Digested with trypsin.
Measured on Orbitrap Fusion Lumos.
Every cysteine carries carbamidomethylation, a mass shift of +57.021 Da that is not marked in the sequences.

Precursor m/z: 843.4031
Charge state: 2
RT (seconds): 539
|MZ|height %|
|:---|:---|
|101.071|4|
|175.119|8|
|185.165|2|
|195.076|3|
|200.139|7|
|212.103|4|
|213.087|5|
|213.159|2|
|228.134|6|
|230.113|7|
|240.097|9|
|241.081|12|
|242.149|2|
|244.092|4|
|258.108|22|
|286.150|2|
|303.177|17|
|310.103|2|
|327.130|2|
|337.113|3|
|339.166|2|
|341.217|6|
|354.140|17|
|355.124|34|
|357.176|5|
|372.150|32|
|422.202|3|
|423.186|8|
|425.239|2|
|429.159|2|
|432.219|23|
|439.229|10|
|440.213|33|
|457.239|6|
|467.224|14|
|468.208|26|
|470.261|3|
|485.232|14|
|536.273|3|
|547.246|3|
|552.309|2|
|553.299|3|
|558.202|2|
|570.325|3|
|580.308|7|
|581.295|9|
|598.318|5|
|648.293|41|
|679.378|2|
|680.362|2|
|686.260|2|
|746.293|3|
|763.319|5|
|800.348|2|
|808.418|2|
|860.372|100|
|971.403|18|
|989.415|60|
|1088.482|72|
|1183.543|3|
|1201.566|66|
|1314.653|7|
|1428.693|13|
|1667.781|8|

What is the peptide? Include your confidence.
QENILVEPDTDEQR [99%]

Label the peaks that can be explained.
101.071 = a1+, 175.119 = y1+, 185.165 = int. LV-CO, 200.139 = int. NI-CO, 213.087 = int. PD, 213.159 = int. LV, 228.134 = int. NI, 230.113 = a2+, 240.097 = b2-H2O+, 241.081 = b2-NH3+, 244.092 = int. EN, 258.108 = b2+, 286.150 = y2-NH3+, 303.177 = y2+, 339.166 = int. ENI-H2O, 341.217 = int. NIL, 354.140 = b3-H2O+, 355.124 = b3-NH3+, 357.176 = int. ENI, 372.150 = b3+, 429.159 = int. PDTD, 432.219 = y3+, 457.239 = a4+, 467.224 = b4-H2O+, 468.208 = b4-NH3+, 470.261 = int. ENIL, 485.232 = b4+, 547.246 = y4+, 558.202 = int. PDTDE, 570.325 = a5+, 580.308 = b5-H2O+, 581.295 = b5-NH3+, 598.318 = b5+, 648.293 = y5+, 679.378 = b6-H2O+, 680.362 = b6-NH3+, 686.260 = int. PDTDEQ, 746.293 = y6-NH3+, 763.319 = y6+, 808.418 = b7-H2O+, 860.372 = y7+, 971.403 = y8-H2O+, 989.415 = y8+, 1088.482 = y9+, 1201.566 = y10+, 1314.653 = y11+, 1428.693 = y12+

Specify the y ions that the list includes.
y1, y2, y3, y4, y5, y6, y7, y8, y9, y10, y11 and y12.

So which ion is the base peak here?
Ion y7+ is the peak at m/z 860.372: the last 7 residues (PDTDEQR), charge 1+.

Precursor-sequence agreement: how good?
Theoretical m/z = 843.4025, thus error = +0.7 ppm.

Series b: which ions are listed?
b2, b3, b4 and b5.